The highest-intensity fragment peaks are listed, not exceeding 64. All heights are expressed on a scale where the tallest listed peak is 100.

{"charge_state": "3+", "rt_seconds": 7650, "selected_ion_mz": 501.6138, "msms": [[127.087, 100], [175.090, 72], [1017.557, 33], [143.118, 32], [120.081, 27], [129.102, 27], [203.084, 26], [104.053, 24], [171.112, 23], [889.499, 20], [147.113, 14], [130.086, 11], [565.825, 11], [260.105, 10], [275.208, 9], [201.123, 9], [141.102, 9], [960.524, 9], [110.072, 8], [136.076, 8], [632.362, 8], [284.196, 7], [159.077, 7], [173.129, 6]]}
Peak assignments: 147.113 y1 +K, 275.208 y2 +K, 632.362 y5 +DEL, 889.499 y8 +GTV, 1017.557 y10 +GA, 565.825 y11^2 +L, 203.084 b2 +AM, 260.105 b3 +G, 129.102 y1-H2O, 130.086 y1-NH3, 175.090 a2, 143.118 internal GL-CO, 159.077 internal GT, 171.112 internal GL, 173.129 internal TV-CO, 201.123 internal TV, 284.196 internal GLL, 104.053 immonium M
Peptide candidates:
  AMGLLGAGTVDELKK	99%
Mods: none | Chemical formula: C65H115N17O21S | Precursor error: +1.4 ppm | Explained intensity: 68% | Bonds covered: 8 of 14 | Measured neutral mass: 1501.820 Da | Order taken from the database: A1-M2, G6-A7, G8-V10, D11-L13

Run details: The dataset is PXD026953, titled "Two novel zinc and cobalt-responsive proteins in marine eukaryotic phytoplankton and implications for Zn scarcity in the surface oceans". The sample: organism: Thalassiosira pseudonana; strain: CCMP1335; material: whole cells; treatment: zinc added (no cobalt); time: log phase; medium: EDTA-buffered trace metal seawater medium. Digest: trypsin. Instrument used: Q Exactive.